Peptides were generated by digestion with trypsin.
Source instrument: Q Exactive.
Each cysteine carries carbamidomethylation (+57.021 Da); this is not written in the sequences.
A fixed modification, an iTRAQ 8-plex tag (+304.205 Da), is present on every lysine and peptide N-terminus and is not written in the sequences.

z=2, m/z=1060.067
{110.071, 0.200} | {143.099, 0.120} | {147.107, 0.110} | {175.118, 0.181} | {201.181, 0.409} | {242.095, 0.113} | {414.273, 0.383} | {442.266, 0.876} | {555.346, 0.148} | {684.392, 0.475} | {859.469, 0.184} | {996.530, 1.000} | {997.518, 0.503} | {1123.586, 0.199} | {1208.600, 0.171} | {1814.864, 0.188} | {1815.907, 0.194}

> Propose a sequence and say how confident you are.
HLEINPDHPIMETLR (confidence 99%)

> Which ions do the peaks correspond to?
imm(H) at 110.071, y1+ at 175.118, a1+ at 414.273, b1+ at 442.266, b2+ at 555.346, b3+ at 684.392, y7+ at 859.469, y8+ at 996.530, b7+ at 1123.586, y10+ at 1208.600, b13-NH3+ at 1814.864